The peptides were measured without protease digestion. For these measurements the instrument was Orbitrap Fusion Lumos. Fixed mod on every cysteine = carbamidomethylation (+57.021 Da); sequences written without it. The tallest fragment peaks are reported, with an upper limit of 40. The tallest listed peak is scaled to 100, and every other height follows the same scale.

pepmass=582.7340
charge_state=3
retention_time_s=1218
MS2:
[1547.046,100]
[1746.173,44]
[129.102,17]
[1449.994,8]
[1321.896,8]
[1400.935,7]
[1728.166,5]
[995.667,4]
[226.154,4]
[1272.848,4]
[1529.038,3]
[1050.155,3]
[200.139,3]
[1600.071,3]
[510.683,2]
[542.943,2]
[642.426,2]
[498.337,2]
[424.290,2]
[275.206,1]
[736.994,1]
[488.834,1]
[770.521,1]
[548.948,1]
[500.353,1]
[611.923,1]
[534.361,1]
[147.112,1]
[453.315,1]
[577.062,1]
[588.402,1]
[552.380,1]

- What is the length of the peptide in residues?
  16 residues in total.

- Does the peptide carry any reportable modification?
  No reportable modification.

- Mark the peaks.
  147.112 -> y1, 275.206 -> y2, 500.353 -> y4, 642.426 -> y6, 770.521 -> y7, 995.667 -> y9, 498.337 -> y9 2+, 611.923 -> y11 2+, 1321.896 -> y12, 1449.994 -> y13, 1547.046 -> y14, 200.139 -> b2, 488.834 -> b9 2+, 588.402 -> b11 2+, 1600.071 -> b15, 129.102 -> y1-H2O, 1746.173 -> precursor, 226.154 -> internal KP, 424.290 -> internal PKVV, 453.315 -> internal KPKV, 552.380 -> internal PKVVK

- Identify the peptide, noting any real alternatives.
  AKPKVVKPKKAAPKKK (confidence 0.99)

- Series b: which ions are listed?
  b2, b9, b11 and b15.

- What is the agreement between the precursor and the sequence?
  m/z calculated: 582.7329. Resulting error: +2.0 ppm.

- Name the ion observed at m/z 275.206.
  At m/z 275.206: y2, corresponding to the last 2 residues (KK), charge 1+.